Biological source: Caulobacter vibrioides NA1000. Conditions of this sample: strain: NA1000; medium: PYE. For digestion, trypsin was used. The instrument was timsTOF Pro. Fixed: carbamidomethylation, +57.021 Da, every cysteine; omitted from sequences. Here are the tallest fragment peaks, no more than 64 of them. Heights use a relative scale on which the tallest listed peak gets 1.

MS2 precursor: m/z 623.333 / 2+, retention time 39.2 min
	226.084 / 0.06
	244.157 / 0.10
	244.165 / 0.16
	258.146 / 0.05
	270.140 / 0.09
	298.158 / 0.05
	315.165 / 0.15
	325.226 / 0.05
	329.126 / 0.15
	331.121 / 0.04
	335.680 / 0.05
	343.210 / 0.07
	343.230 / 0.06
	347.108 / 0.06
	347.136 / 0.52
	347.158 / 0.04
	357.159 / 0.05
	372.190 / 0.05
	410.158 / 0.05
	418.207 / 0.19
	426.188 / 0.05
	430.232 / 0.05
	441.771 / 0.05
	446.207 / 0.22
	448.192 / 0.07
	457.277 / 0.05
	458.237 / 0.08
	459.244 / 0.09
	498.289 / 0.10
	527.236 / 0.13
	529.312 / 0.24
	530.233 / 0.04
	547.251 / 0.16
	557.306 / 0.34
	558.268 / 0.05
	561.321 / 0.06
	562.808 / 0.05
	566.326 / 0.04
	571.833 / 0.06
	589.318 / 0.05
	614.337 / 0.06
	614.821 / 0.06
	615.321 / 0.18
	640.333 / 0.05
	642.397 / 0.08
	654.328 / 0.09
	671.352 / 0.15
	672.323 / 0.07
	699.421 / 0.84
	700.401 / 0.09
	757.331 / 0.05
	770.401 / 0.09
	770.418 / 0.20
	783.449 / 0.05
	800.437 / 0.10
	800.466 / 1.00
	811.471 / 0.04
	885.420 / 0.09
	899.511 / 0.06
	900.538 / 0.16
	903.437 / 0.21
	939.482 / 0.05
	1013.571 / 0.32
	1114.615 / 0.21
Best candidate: MTNVTGIWVPK, 99%
Intensity explained: 58%
Cleavages seen: 9 of 10
Source protein: Serine-pyruvate aminotransferase (CCNA_02687, A0A0H3CB84)
Organism: Caulobacter vibrioides
Residues the ladder does not order: P10-K11
Identified fragments: y7+ (800.466), y6+ (699.421), b3+ (347.136), y9+ (1013.571), y4+ (529.312), b4+ (446.207), y10+ (1114.615), b8+ (903.437), b5+ (547.251), y2+ (244.165), b3-H2O+ (329.126), TNV internal (315.165), y9-H2O++ (498.289), b8-H2O+ (885.420), TGIW internal (458.237), y5+ (642.397), precursor-NH3++ (614.821), precursor-H2O++ (614.337), y3+ (343.230), VTG internal (258.146), y7-NH3+ (783.449), b5-NH3+ (530.233)